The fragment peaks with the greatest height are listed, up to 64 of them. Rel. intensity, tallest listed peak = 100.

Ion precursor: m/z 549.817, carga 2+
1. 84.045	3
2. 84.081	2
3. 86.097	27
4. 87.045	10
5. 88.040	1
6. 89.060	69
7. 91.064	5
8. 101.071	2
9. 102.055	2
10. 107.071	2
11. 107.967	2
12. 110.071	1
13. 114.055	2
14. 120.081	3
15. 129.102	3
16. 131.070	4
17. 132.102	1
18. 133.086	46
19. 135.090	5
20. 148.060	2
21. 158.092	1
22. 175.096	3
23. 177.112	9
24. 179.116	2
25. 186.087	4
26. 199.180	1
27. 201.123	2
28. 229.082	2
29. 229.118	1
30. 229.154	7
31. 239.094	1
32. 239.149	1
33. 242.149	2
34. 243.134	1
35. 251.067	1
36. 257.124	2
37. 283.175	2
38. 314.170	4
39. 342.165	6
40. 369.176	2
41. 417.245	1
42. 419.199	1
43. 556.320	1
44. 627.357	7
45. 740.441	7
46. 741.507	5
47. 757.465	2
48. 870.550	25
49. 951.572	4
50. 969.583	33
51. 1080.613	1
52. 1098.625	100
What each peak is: 148.060 is y1 +E, 417.245 is y3 +LR, 757.465 is y6 +IAR, 870.550 is y7 +I, 114.055 is b1 +[Acetyl]-A, 229.082 is b2 +D, 342.165 is b3 +I, 951.572 is b8, 556.320 is y4-17, 627.357 is y5-17, 740.441 is y6-17, 314.170 is a3, 1098.625 is prec, 84.045 is immonium E-18, 86.097 is immonium L/I, 88.040 is immonium D, 102.055 is immonium E
Candidate peptides:
- [Acetyl]-ADIIARLRE 99%
PTMs: acetylation on the N-terminus
Chemical formula: C47H83N15O15
Theoretical neutral mass: 1097.6193 Da
Explained intensity: 45%
Backbone bonds with an ion: 5 of 8
Source protein: AH receptor-interacting protein (AIP, O00170)
Residues: 2-10

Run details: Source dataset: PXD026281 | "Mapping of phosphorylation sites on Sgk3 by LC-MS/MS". Sample source (organism): Homo sapiens. Sample details: strain: HEK 293T cells (expression host); material: purified recombinant Sgk3 protein; extract: GluC digest. The digest was prepared with Glu-C. The instrument used was Q Exactive. Peaks come from MaxQuant's processed lists, in which most multiply charged fragments are given as 1+.